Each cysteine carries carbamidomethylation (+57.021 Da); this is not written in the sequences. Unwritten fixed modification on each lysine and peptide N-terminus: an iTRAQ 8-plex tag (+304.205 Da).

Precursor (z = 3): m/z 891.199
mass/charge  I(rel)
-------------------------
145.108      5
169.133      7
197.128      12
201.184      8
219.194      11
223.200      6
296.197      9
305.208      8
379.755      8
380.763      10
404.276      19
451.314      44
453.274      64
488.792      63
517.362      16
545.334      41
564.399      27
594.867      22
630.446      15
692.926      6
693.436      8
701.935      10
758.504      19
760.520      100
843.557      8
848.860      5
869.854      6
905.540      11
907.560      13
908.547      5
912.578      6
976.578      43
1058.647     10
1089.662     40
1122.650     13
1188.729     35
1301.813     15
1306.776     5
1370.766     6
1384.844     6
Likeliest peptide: VLLQM(ox)ALVLTFGSAM(ox)PVIK, 0.99
Elemental formula: C109[13C]14H211N27[15N]2O31S2; Bonds covered: 14 of 18; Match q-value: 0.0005; Protein's organism: Phaeodactylum tricornutum; Measured neutral mass: 2670.575 Da; Order taken from the database: T10-F11, G12-A14, P16-V17
Peak identities:
* 451.314 = y1
* 564.399 = y2
* 760.520 = y4
* 380.763 = y4++
* 907.560 = y5
* 1122.650 = y8
* 1370.766 = y10
* 404.276 = b1
* 517.362 = b2
* 630.446 = b3
* 758.504 = b4
* 905.540 = b5
* 976.578 = b6
* 1089.662 = b7
* 1188.729 = b8
* 1301.813 = b9
* 843.557 = y5-CH4SO
* 1058.647 = y8-CH4SO
* 912.578 = b6-CH4SO
* 1384.844 = b10-H2O
* 169.133 = PV-CO internal
* 197.128 = PV internal

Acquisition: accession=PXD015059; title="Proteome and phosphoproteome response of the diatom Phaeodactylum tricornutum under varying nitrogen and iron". Organism: Phaeodactylum tricornutum. Recorded for this sample: material: cells. The protease here was trypsin. Note that the instrument was LTQ Orbitrap Velos.